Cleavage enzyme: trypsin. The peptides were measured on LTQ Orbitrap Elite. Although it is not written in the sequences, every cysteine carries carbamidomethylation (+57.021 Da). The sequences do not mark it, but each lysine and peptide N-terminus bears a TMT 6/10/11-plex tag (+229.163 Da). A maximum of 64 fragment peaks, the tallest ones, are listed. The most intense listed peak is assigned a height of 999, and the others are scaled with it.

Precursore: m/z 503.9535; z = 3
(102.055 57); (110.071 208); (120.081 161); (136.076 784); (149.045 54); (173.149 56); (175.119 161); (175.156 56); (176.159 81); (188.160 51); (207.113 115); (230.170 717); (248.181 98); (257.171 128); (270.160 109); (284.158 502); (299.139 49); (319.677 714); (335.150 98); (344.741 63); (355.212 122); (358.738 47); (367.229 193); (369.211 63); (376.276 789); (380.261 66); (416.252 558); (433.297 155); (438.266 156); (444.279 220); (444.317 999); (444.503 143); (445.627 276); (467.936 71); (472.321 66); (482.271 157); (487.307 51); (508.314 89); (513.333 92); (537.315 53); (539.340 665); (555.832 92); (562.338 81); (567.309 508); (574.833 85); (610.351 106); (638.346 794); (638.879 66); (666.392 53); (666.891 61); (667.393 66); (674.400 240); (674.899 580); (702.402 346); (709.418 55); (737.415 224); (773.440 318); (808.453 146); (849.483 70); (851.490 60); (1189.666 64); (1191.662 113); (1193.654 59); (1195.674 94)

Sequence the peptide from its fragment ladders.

Converting the precursor at m/z 503.9535 (3+) to neutral mass gives 1508.839 Da.

y ladder (C-terminus first), start = water + proton (19.018):
y1 376.276: +357.258 = K(+229.16)
y2 539.340: +163.064 = Y
y3 702.402: +163.062 = Y
y4 773.440: +71.038 = A
MH+ exceeds the last y ion by 736.41, corresponding to a stretch that the mass alone does not identify

b series | from N-terminus | start H+ (1.007):
b1 367.229: +366.222 = H with the terminal +229.16
b2 438.266: +71.037 = A
b3 567.309: +129.043 = E
b4 638.346: +71.037 = A
b5 737.415: +99.069 = V
b6 808.453: +71.038 = A
Mass difference, last b ion to MH+ minus H2O: 683.38 = a stretch that the mass alone does not identify

Answer: the peptide is HAEAVAYYK, with calculated mass 1508.839 Da.

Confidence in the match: very high, 99%
Identified fragments:
E immonium 102.055
H immonium 110.071
Y immonium 136.076
tag ion 230.170
b3++ 284.158
b4++ 319.677
b1 367.229
b5++ 369.211
y1 376.276
b2 438.266
y2 539.340
b3 567.309
a4 610.351
b4 638.346
y3 702.402
a5 709.418
b5 737.415
y4 773.440
b6 808.453